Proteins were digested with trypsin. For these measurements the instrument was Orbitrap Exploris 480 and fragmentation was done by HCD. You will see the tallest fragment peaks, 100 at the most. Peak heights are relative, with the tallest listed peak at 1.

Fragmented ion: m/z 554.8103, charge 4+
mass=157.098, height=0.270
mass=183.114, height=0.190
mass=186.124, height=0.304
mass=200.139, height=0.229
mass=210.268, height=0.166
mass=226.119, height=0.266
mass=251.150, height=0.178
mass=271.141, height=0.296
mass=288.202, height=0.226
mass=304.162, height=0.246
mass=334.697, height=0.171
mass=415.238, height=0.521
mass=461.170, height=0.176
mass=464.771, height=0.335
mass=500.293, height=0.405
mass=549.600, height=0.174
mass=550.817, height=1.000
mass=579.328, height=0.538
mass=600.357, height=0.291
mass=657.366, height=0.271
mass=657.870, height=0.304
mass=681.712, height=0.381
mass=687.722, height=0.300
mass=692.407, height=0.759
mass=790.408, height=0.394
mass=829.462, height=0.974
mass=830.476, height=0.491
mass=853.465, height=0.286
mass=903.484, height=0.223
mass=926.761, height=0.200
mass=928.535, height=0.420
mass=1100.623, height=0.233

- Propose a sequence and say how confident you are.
  GVNLKDYLNVTAVHLFKER
Estimated probability: 99%

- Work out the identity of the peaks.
  y2 304.162; y4 579.328; y5 692.407; y6 829.462; y6(2+) 415.238; y7 928.535; y7(2+) 464.771; y8(2+) 500.293; y9 1100.623; y9(2+) 550.817; y10(2+) 600.357; y11(2+) 657.366; b2 157.098; b3 271.141; b7 790.408; b8 903.484; int. HL 251.150; y11(2+)+i 657.870

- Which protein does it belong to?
  Coagulation factor XIII A chain (F13a1, Q8BH61), residues 39 to 57.